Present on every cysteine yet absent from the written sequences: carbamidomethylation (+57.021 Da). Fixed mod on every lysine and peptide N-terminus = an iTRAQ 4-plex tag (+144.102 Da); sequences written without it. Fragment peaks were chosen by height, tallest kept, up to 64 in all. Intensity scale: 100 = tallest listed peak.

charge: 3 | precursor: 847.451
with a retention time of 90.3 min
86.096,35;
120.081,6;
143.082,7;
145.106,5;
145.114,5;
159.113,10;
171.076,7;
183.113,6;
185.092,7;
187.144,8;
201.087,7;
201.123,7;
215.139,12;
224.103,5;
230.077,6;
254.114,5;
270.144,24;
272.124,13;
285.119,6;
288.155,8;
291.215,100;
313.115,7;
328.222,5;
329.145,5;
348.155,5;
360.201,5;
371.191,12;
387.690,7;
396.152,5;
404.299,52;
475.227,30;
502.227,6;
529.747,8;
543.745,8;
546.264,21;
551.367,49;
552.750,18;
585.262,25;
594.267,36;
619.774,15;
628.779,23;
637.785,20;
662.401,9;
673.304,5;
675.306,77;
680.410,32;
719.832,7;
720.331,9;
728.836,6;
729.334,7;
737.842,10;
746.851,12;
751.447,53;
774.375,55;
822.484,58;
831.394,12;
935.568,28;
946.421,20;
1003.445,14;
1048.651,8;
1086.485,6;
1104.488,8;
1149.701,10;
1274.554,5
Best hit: SQDAEVGDGTTSVTLLAAEFLK (0.99)
Intensity explained: 73%
Bond coverage: 18 of 21
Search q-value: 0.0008
Identified fragments:
86.096,35 imm. L/I;
120.081,6 imm. F;
143.082,7 internal AA;
145.106,5 ?;
145.114,5 ?;
159.113,10 ?;
171.076,7 ?;
183.113,6 internal VT-18;
185.092,7 ?;
187.144,8 internal TL-28;
201.087,7 internal AE;
201.123,7 internal VT;
215.139,12 internal TL;
224.103,5 ?;
230.077,6 internal GDG;
254.114,5 ?;
270.144,24 internal TSV-18;
272.124,13 internal VGD;
285.119,6 ?;
288.155,8 internal TSV;
291.215,100 y1;
313.115,7 ?;
328.222,5 internal TLL;
329.145,5 internal VGDG;
348.155,5 internal AEF;
360.201,5 b2;
371.191,12 ?;
387.690,7 ?;
396.152,5 ?;
404.299,52 y2;
475.227,30 b3;
502.227,6 ?;
529.747,8 ?;
543.745,8 ?;
546.264,21 b4;
551.367,49 y3;
552.750,18 ?;
585.262,25 ?;
594.267,36 ?;
619.774,15 ?;
628.779,23 ?;
637.785,20 ?;
662.401,9 y4-18;
673.304,5 ?;
675.306,77 b5;
680.410,32 y4;
719.832,7 ?;
720.331,9 ?;
728.836,6 ?;
729.334,7 ?;
737.842,10 ?;
746.851,12 ?;
751.447,53 y5;
774.375,55 b6;
822.484,58 y6;
831.394,12 b7;
935.568,28 y7;
946.421,20 b8;
1003.445,14 b9;
1048.651,8 y8;
1086.485,6 b10-18;
1104.488,8 b10;
1149.701,10 y9;
1274.554,5 b12-18

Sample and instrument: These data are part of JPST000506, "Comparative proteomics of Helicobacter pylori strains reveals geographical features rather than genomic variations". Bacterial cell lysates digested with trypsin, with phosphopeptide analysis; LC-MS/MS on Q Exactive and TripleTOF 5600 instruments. The sample: organism: Helicobacter pylori. Digestion protease: trypsin.